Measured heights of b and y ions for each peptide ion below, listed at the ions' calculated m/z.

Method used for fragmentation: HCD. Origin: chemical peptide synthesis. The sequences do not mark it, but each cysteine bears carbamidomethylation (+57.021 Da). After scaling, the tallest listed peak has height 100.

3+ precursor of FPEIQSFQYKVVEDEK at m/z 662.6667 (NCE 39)
147.113 90 y1
245.128 59 b2
276.155 100 y2
374.171 55 b3
391.182 52 y3
423.732 3 y7^2
487.255 12 b4
505.264 3 y8^2
520.225 57 y4
615.314 10 b5
619.293 78 y5
642.827 3 y10^2
686.343 14 y11^2
702.346 19 b6
718.362 76 y6
750.372 10 y12^2
806.914 5 y13^2
846.457 47 y7
849.414 5 b7
871.436 5 y14^2
977.473 7 b8
1009.520 36 y8
1137.579 10 y9
1140.536 2 b9
1284.647 7 y10
1371.679 19 y11

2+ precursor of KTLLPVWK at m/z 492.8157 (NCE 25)
147.113 17 y1
230.150 9 b2
333.192 22 y2
456.318 13 b4
529.313 43 y4
642.397 17 y5
652.439 17 b6
755.481 48 y6
838.519 26 b7
856.529 100 y7

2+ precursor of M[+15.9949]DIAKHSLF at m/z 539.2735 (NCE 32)
166.086 51 y1
263.070 100 b2
279.170 28 y2
351.700 2 y6^2
356.676 14 b6^2
376.154 73 b3
400.192 75 b7^2
408.242 19 y7^2
447.191 11 b4
456.734 38 b8^2
465.756 13 y8^2
503.261 45 y4
575.286 7 b5
631.356 36 y5
702.393 96 y6
712.345 8 b6
799.377 35 b7
815.477 36 y7
912.461 10 b8
930.504 20 y8

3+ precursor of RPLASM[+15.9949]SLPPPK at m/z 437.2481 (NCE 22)
147.113 2 y1
171.113 3 y3^2
219.639 8 y4^2
244.166 6 y2
254.161 2 b2
336.679 4 b6^2
341.218 12 y3
367.245 2 b3
380.195 16 b7^2
393.215 2 y7^2
436.737 39 b8^2
438.271 100 y4
485.263 2 b9^2
525.314 6 b5
551.355 2 y5
577.318 4 y11^2
638.387 11 y6
672.350 5 b6
759.382 27 b7
872.466 4 b8

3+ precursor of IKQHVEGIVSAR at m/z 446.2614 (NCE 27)
175.119 7 y1
216.632 7 y4^2
242.186 4 b2
246.156 6 y2
254.156 4 b4^2
303.690 12 b5^2
333.188 52 y3
368.211 20 b6^2
370.245 3 b3
396.722 13 b7^2
415.740 1 y8^2
432.257 78 y4
453.264 22 b8^2
484.270 22 y9^2
502.798 6 b9^2
507.304 22 b4
545.341 9 y5
548.299 20 y10^2
602.362 64 y6
606.372 6 b5
612.346 100 y11^2
731.405 49 y7
735.415 1 b6
792.436 13 b7
830.473 19 y8
905.520 9 b8
967.532 7 y9

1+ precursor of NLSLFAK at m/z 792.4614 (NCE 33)
147.113 20 y1
218.150 31 y2
228.134 90 b2
315.166 47 b3
365.218 100 y3
428.250 18 b4
478.302 39 y4
565.334 51 y5
575.319 19 b5
646.356 10 b6
678.419 8 y6

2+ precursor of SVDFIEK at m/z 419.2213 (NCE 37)
147.113 57 y1
187.108 49 b2
276.155 100 y2
302.135 15 b3
389.239 44 y3
536.308 28 y4
651.335 51 y5
750.403 3 y6

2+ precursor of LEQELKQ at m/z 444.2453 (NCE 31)
147.076 54 y1
243.134 67 b2
275.171 100 y2
323.182 4 y5^2
371.193 40 b3
388.255 43 y3
500.235 19 b4
517.298 24 y4
645.357 43 y5
774.399 45 y6

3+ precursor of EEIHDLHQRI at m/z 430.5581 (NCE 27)
132.102 2 y1
259.092 8 b2
277.164 36 y4^2
288.203 4 y2
333.706 33 y5^2
391.219 21 y6^2
416.262 39 y3
459.749 100 y7^2
509.235 1 b4
516.291 28 y8^2
553.320 20 y4
579.786 8 b9^2
580.812 7 y9^2
624.262 5 b5
666.405 11 y5
781.432 18 y6
918.490 2 y7

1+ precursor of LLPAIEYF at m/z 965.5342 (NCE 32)
166.086 34 y1
227.175 29 b2
324.228 25 b3
329.150 52 y2
395.265 100 b4
508.349 20 b5
637.392 14 b6
739.366 62 y6